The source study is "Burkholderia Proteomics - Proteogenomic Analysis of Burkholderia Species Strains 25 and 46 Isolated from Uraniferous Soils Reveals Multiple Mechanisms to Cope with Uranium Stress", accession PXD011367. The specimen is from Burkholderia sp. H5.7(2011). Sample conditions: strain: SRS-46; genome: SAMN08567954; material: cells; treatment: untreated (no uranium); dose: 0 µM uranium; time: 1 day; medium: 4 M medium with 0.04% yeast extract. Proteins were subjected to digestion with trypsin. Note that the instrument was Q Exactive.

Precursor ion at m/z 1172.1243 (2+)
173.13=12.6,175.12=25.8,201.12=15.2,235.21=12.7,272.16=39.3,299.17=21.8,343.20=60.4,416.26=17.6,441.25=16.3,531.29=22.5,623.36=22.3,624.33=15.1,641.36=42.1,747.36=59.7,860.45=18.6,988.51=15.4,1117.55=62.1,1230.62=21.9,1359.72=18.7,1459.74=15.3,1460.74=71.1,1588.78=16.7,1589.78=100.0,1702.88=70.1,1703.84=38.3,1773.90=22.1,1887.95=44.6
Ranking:
#1 TVAAINALETQIEQLTDDQLR as its M+1 isotope (highly likely, 90%)
Molecular formula: C99H168N28O37; Monoisotopic mass: 2341.2125 Da; Intensity explained: 75%; Bond coverage: 14 of 20; Neutral mass: 2342.234 Da (M+1 peak)
Labelled peaks: 1589.78 [y13 isotope], 1460.74 [y12 isotope], 1117.55 [y9], 343.20 [b4], 747.36 [y6], 641.36 [b7], 272.16 [b3], 175.12 [y1], 531.29 [y4], 623.36 [b7-18], 1230.62 [y10], 299.17 [internal AIN], 860.45 [y7], 416.26 [y3], 1588.78 [y13], 988.51 [y8], 1459.74 [y12], 201.12 [b2], 624.33 [b7-17], 173.13 [a2]